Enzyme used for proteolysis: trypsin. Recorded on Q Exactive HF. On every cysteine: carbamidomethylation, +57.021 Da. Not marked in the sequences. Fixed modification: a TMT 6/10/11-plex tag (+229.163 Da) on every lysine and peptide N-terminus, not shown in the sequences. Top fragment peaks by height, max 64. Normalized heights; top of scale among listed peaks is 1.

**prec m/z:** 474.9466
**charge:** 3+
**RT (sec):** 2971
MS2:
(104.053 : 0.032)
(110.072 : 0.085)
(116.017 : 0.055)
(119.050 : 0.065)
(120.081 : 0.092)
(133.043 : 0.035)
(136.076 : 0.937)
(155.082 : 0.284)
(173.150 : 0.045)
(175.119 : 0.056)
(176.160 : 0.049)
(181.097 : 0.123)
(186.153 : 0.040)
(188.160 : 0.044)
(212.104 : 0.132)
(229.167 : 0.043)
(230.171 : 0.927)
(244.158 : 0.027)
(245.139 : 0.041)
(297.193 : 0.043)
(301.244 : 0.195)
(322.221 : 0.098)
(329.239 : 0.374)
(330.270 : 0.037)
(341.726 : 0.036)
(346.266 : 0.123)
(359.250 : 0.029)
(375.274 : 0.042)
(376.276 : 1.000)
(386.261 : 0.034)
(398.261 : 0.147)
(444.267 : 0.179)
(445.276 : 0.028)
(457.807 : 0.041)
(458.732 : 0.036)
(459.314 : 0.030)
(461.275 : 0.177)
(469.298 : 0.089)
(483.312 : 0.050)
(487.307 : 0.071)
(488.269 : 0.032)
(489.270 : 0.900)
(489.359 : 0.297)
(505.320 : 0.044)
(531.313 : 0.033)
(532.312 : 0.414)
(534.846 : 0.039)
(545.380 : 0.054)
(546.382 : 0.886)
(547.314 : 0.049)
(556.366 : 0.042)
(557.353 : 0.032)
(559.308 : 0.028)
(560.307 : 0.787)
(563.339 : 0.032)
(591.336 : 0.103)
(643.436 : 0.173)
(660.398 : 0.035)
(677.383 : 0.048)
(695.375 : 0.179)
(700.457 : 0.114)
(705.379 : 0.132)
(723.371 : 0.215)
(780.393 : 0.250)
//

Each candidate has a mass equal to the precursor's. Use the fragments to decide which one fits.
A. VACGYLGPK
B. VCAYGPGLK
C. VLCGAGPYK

VCAYGPGLK (B). How many b and y ions does each candidate match? 6 for A, 11 for B and 2 for C.

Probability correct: 0.99
Annotated peaks: Imm-C(cam) (133.043) | Imm-Y (136.076) | int GP (155.082) | int GPG (212.104) | intact tag (230.171) | a1 (301.244) | y4++ (322.221) | b1 (329.239) | y1-NH3 (359.250) | y1 (376.276) | a2 (461.275) | b2 (489.270) | y2 (489.359) | a3 (532.312) | y3 (546.382) | b3 (560.307) | y4 (643.436) | a4 (695.375) | y5 (700.457) | b4 (723.371) | b5 (780.393)